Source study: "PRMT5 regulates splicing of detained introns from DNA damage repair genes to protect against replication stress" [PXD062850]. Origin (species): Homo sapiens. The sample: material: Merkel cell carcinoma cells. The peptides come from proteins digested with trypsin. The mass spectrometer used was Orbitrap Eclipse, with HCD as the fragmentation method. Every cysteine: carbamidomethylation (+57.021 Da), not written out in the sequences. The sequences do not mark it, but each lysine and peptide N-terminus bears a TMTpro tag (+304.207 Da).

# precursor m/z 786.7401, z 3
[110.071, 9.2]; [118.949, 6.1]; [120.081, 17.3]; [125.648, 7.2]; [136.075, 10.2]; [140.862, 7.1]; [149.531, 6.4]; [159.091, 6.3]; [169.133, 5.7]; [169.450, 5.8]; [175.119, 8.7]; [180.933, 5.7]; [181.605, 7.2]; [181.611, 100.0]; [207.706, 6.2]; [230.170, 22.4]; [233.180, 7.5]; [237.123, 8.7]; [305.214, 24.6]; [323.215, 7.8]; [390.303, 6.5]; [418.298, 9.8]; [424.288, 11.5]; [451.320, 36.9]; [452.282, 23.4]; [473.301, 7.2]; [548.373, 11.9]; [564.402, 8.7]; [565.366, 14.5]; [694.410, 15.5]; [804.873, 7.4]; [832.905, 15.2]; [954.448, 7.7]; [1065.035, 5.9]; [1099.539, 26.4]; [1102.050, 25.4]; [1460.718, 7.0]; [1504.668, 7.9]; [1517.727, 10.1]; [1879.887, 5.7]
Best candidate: FLEFGPENCTSWIK + a sodium ion in place of a proton (+21.982 Da) (site open)
Est. probability: 90%
Precursor neutral mass: 2357.198 Da
Fragment matches:
- y1+, 451.320
- cleaved tag, 305.214
- b1+, 452.282
- imm F, 120.081
- b3+, 694.410
- y11++, 832.905
- b2+, 565.366
- a1+, 424.288
- y10+, 1517.727
- y2+, 564.402
- b10-NH3+, 1504.668
- y9+, 1460.718
- imm W, 159.091